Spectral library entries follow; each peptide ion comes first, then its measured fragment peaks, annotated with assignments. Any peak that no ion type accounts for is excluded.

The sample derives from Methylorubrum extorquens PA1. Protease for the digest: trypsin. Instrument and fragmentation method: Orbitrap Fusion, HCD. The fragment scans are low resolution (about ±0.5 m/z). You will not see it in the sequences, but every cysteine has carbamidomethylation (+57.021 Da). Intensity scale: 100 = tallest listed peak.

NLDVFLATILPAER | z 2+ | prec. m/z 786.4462
120.2	14	immonium F
175.1	17	y1
200.1	39	a2
211.3	17	b2-NH3
228.1	81	b2
343.1	73	b3
442.2	25	b4
472.3	100	y4
473.4	13	y4 M+1
561.4	8	a5
572.2	8	b5-NH3
585.3	68	y5
586.5	13	y5 M+1
615.3	8	y11(2+)
674.5	12	a6
698.5	41	y6
699.7	9	y6 M+1
756.5	15	b7-NH3
799.6	77	y7
800.5	20	y7 M+1
852.5	16	y8-H2O
856.5	7	b8-H2O
870.5	82	y8
871.6	27	y8 M+1
874.6	9	b8
983.7	51	y9
984.6	33	y9 M+1
1130.7	72	y10
1131.7	25	y10 M+1
1229.9	9	y11
1344.8	16	y12
ID confidence: secure, 99%

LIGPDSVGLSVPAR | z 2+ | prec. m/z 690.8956
199.2	38	a2
227.2	11	b2
284.1	15	b3
343.2	32	y3
529.4	20	y5
549.3	35	y11(2+)
642.3	18	y6
664.4	17	b7-H2O
682.2	18	p-H2O(2+)
699.6	100	y7
700.6	16	y7 M+1
798.6	18	y8
868.5	20	y9-NH3
982.6	15	y10-H2O
1000.6	9	y10
1154.7	32	y12
1155.8	12	y12 M+1
ID confidence: secure, 99%